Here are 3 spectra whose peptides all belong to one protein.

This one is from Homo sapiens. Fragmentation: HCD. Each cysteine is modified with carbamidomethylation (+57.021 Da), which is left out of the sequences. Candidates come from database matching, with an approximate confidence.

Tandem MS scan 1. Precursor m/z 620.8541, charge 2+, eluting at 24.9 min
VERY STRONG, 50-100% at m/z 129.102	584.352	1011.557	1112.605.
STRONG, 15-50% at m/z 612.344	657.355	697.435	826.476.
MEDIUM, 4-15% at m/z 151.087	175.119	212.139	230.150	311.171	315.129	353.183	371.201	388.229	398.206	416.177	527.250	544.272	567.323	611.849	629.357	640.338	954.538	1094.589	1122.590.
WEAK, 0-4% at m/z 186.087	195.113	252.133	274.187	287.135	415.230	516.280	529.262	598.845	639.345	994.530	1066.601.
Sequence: KTGQEIPVNVR - 99%
Marked peaks: 584.352: y5, 1011.557: y9, 1112.605: y10, 697.435: y6, 826.476: y7, 612.344: prec-NH3++, 657.355: b6, 611.849: prec-H2O++, 175.119: y1, 230.150: b2, 567.323: y5-NH3, 954.538: y8, 629.357: a6, 1094.589: y10-H2O, 212.139: b2-H2O, 416.177: int. TGQE, 527.250: b5-NH3, 315.129: int. GQE, 388.229: y3, 544.272: b5, 398.206: b4-NH3, 371.201: y3-NH3, 311.171: int. PVN, 639.345: b6-H2O, 994.530: y9-NH3, 274.187: y2, 415.230: b4, 516.280: a5, 287.135: int. TGQ, 186.087: int. GQ

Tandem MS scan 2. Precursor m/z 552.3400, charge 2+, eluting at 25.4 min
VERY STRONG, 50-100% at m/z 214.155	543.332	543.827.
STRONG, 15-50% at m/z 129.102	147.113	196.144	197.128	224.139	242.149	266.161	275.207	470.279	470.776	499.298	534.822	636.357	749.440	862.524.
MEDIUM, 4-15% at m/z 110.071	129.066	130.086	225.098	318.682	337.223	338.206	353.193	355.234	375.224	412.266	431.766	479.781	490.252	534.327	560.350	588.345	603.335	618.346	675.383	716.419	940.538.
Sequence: QILLHSHKK - 99%
Marked peaks: 543.827: prec-NH3++, 543.332: prec-H2O++, 214.155: a2, 862.524: y7, 636.357: y5, 499.298: y4, 749.440: y6, 129.102: y1-H2O, 470.776: b8-NH3++, 242.149: b2, 470.279: b8-H2O++, 275.207: y2, 266.161: int. HK, 224.139: b2-H2O, 147.113: y1, 110.071: H immonium, 412.266: y3, 225.098: int. HS, 490.252: int. HSHK, 337.223: b3-H2O, 353.193: int. SHK, 355.234: b3, 588.345: b5-NH3, 130.086: y1-NH3, 338.206: b3-NH3, 940.538: b8-NH3, 431.766: y7++, 618.346: y5-H2O, 375.224: y6++, 318.682: y5++, 675.383: b6-NH3

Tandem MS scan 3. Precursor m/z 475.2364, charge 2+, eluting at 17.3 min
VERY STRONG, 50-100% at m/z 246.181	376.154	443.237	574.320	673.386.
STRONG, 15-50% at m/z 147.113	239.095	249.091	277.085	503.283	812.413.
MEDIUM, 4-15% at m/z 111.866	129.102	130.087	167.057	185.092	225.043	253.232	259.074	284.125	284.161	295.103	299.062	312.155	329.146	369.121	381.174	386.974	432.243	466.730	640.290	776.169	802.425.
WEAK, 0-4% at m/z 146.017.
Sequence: M[Oxidation]EVAAADVK - 99%
Marked peaks: 574.320: y6, 246.181: y2, 673.386: y7, 376.154: b3, 443.237: prec-CH4SO++, 277.085: b2, 249.091: a2, 503.283: y5, 147.113: y1, 312.155: b3-CH4SO, 640.290: b7-CH4SO, 129.102: y1-H2O, 802.425: y8, 259.074: b2-H2O, 329.146: int. AAAD, 432.243: y4, 130.087: y1-NH3

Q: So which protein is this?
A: Cytosolic non-specific dipeptidase (CNDP2, Q96KP4).

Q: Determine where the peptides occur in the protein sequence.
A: MEVAAADVK (45-53), KTGQEIPVNVR (149-159), QILLHSHKK (294-302).

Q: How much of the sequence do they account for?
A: The covered part amounts to 29 of 475 residues (6%).